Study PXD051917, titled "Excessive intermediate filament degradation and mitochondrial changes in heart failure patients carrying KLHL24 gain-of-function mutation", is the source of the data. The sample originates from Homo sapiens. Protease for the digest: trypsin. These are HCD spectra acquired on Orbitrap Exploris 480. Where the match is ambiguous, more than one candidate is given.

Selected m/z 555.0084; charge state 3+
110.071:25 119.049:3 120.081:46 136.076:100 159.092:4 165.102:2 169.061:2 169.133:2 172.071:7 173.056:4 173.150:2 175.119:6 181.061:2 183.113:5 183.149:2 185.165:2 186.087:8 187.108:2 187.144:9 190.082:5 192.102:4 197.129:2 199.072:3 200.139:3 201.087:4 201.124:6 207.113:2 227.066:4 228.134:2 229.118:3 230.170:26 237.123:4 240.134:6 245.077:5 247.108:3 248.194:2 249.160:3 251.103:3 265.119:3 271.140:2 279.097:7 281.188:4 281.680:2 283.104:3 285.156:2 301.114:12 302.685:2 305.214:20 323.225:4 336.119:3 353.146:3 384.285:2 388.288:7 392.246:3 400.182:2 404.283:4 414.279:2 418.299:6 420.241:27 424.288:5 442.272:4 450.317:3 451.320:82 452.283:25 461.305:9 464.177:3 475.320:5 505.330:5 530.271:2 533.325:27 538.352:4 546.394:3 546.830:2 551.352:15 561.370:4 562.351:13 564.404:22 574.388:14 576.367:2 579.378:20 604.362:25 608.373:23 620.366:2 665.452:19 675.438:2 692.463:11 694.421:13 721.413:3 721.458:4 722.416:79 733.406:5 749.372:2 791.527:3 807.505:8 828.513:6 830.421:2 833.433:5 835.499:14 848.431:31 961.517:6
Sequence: [TMTpro]-FVGNIYTLK[TMTpro]
Conf.: 0.99
Competing matches: none
Precursor mass error: +1.9 ppm
Backbone bonds with an ion: 8 of 8
Protein match: Protein Wiz (WIZ, O95785)
Position in protein: 1589-1597
Organism: Homo sapiens
Precursor neutral mass: 1662.003 Da
Matched peaks: 451.320 = y1; 564.404 = y2; 665.452 = y3; 828.513 = y4; 452.283 = b1; 551.352 = b2; 608.373 = b3; 722.416 = b4; 835.499 = b5; 546.394 = y2-H2O; 424.288 = a1; 694.421 = a4; 807.505 = a5; 172.071 = int. GN; 200.139 = int. NI-CO; 228.134 = int. NI; 237.123 = int. YT-CO; 247.108 = int. YT-H2O; 265.119 = int. YT; 271.140 = int. VGN; 285.156 = int. GNI; 120.081 = Imm-F; 136.076 = Imm-Y; 305.214 = intact tag